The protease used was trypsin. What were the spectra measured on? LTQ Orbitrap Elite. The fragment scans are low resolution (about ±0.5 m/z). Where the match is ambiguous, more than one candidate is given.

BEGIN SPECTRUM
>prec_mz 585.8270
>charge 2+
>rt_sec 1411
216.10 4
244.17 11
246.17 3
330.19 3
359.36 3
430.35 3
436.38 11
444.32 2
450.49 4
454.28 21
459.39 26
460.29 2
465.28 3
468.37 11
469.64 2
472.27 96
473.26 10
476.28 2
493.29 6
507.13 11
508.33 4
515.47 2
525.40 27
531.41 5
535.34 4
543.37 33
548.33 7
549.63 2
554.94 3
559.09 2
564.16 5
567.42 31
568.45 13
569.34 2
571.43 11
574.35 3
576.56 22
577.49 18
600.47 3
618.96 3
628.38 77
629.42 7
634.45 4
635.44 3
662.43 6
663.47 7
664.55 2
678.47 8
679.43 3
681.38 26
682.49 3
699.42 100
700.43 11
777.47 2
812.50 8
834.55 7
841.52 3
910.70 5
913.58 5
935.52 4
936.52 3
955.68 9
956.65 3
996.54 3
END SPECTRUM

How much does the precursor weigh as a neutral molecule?
From (m/z − 1.00728) × 2 we get 1169.639 Da.

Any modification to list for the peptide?
No, none to report.

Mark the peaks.
246.17 [y2 +AR], 571.43 [y5 +VPE], 628.38 [y6 +G], 699.42 [y7 +A], 812.50 [y8 +L], 913.58 [y9 +T], 507.13 [y10²⁺ +V], 359.36 [b4], 543.37 [b6 +LA], 600.47 [b7 +G], 996.54 [b11], 525.40 [b6-H2O], 444.32 [a5], 454.28 [b5-H2O or y4-H2O], 472.27 [y4 or b5], 681.38 [b8-H2O or y7-H2O], 629.42 [y6 iso1], 700.43 [y7 iso1]

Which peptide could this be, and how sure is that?
GTVTLAGVPEAR
ID confidence: 0.99

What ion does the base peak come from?
mz=699.42; ion=y7; description=the last 7 residues (AGVPEAR), charge 1+

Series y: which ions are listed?
y2, y5, y6, y7, y8, y9 and y10.

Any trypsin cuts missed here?
There are none.